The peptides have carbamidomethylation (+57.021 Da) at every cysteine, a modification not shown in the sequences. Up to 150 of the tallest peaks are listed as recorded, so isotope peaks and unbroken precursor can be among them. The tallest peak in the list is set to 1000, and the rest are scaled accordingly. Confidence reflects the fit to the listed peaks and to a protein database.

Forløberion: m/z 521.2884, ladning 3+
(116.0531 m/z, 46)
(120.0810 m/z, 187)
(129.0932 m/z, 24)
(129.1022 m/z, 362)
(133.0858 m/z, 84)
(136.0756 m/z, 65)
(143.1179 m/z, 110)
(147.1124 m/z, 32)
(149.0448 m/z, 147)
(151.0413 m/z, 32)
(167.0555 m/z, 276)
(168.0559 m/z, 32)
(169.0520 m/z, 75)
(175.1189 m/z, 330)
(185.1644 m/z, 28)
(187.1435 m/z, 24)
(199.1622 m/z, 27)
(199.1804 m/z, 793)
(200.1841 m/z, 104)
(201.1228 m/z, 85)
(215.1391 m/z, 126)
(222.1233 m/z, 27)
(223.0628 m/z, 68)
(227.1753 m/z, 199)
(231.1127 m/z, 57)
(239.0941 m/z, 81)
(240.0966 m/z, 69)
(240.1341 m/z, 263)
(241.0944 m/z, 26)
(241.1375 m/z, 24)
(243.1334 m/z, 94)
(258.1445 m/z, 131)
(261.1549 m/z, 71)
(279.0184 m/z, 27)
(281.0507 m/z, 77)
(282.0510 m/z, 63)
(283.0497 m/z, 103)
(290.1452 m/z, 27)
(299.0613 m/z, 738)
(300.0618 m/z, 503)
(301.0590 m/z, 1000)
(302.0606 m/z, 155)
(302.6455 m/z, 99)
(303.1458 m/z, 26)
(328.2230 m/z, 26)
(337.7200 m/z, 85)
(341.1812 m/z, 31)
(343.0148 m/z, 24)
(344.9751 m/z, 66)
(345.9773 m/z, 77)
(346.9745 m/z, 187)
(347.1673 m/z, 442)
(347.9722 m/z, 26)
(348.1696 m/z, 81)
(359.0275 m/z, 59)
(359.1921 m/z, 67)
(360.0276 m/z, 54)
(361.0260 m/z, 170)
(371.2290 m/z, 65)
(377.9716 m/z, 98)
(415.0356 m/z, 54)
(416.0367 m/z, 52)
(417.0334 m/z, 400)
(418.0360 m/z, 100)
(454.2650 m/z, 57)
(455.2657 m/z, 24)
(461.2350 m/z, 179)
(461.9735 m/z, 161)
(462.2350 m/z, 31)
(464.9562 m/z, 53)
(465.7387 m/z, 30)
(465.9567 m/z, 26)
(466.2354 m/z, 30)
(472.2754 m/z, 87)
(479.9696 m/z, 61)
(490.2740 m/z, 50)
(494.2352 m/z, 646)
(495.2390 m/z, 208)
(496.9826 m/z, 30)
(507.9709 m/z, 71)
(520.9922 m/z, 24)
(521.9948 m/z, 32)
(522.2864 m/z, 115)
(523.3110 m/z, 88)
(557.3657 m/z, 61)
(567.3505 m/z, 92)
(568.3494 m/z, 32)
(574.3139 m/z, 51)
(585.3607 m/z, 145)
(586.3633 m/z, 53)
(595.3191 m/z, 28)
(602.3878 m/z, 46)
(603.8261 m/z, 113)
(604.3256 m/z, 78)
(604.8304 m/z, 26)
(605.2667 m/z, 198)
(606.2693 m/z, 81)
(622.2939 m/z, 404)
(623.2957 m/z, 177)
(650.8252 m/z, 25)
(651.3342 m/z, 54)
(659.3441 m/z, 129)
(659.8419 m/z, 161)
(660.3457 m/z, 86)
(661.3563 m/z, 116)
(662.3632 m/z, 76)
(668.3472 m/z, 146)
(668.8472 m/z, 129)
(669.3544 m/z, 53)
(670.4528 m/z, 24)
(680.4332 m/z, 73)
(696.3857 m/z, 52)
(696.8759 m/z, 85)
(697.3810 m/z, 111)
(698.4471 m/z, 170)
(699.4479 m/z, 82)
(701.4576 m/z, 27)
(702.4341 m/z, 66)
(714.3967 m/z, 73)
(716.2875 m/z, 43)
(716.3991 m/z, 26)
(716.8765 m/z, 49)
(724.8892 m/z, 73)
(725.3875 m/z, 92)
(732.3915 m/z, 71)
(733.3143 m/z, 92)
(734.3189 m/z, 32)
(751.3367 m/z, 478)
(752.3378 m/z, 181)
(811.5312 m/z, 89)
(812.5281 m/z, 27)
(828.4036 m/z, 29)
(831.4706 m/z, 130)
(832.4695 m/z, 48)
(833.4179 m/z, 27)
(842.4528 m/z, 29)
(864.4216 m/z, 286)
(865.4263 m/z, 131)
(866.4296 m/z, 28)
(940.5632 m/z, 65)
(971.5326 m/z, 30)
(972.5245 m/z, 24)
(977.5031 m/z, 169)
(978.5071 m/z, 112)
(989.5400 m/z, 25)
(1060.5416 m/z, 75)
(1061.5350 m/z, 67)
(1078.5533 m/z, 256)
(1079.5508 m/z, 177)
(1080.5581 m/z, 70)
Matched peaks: 175.1189 (y1 +R), 290.1452 (y2 +D), 347.1673 (y3 +G), 494.2352 (y4 +F), 622.2939 (y5 +Q), 751.3367 (y6 +E), 864.4216 (y7 +L), 977.5031 (y8 +L), 1078.5533 (y9 +T), 603.8261 (y10^2 +K), 668.3472 (y11^2 +E), 724.8892 (y12^2 +I), 227.1753 (b2 +II), 585.3607 (b5 +EKT), 698.4471 (b6 +L), 811.5312 (b7 +L), 940.5632 (b8 +E), 605.2667 (y5-NH3), 302.6455 (y5-H2O^2), 1060.5416 (y9-H2O), 595.3191 (y10-NH3^2), 659.3441 (y11-H2O^2), 659.8419 (y11-NH3^2), 567.3505 (b5-H2O), 680.4332 (b6-H2O), 199.1804 (a2), 328.2230 (a3), 557.3657 (a5), 670.4528 (a6), 187.1435 (int TL-CO), 215.1391 (int TL), 240.1341 (int EK-H2O), 243.1334 (int IE), 258.1445 (int EK), 341.1812 (int EKT-H2O), 359.1921 (int EKT), 371.2290 (int IEK), 472.2754 (int IEKT), 120.0810 (immonium F), 200.1841 (a2 13C), 241.1375 (int EK-H2O 13C), 303.1458 (y5-H2O^2 13C), 348.1696 (y3 13C), 495.2390 (y4 13C), 568.3494 (b5-H2O 13C), 586.3633 (b5 13C), 604.3256 (y10^2 13C), 604.8304 (y10^2 13C2), 606.2693 (y5-NH3 13C), 623.2957 (y5 13C), 660.3457 (y11-NH3^2 13C), 668.8472 (y11^2 13C), 669.3544 (y11^2 13C2), 699.4479 (b6 13C), 725.3875 (y12^2 13C), 752.3378 (y6 13C), 812.5281 (b7 13C), 865.4263 (y7 13C), 866.4296 (y7 13C2), 978.5071 (y8 13C), 1079.5508 (y9 13C), 1080.5581 (y9 13C2)
Interpretation: IIEKTLLEQFGDR
Estimated probability: 90%
Formula: C70H116N18O22 | Calculated monoisotopic mass: 1560.8512 Da | Error: -5.0 ppm | Explained intensity: 51% | Bonds covered: 12 of 12 | Protein match: Ubiquitin carboxyl-terminal hydrolase 25 (USP25, Q9UHP3) | Residues: 820-832 | Species: Homo sapiens | Precursor neutral mass: 1560.843 Da

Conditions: Sample origin: Homo sapiens. Proteolysis was carried out with trypsin. Peptides were fragmented with HCD.